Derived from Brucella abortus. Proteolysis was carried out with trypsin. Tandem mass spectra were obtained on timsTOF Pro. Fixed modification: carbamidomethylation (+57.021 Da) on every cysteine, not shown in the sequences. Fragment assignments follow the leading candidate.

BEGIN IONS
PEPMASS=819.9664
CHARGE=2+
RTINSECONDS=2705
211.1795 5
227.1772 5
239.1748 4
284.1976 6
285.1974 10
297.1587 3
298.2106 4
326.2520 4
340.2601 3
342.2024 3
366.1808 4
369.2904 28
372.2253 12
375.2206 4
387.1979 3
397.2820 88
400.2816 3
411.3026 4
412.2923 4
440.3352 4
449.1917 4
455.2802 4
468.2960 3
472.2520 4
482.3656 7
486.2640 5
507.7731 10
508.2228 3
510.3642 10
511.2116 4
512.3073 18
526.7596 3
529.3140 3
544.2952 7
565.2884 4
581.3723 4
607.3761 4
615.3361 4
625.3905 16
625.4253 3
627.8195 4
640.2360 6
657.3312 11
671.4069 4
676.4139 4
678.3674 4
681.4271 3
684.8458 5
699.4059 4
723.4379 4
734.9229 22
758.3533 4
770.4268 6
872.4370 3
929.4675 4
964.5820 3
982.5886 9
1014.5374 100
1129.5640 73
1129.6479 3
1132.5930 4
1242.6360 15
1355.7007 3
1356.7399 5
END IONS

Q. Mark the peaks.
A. y4 (372.23); y5 +N (486.26); y7 +NG (657.33); y8 +L (770.43); y10 +PF (1014.54); y10^2 (507.77); y11 +D (1129.56); y11^2 (565.29); y12 +I (1242.64); y13^2 +L (678.37); y14^2 +I (734.92); b3 +AVI (284.20); b4 +L (397.28); b5 +I (510.36); b6 +D (625.39); b9 +PFL (982.59); b6-H2O (607.38); b9-H2O (964.58); internal IL (227.18); internal ILI (340.26); internal LID (342.20); internal PFLN (472.25)

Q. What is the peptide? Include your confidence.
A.
  AVILIDPFLNGNPGAK [secure]

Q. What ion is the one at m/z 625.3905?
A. It is b6 at m/z 625.3905: the first 6 residues (AVILID), charge 1+.

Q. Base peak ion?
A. mz=1014.5374; ion=y10; description=the last 10 residues (PFLNGNPGAK), charge 1+

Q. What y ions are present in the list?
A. y4, y5, y7, y8, y10, y11, y12, y13 and y14.

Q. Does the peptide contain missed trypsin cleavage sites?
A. No missed sites.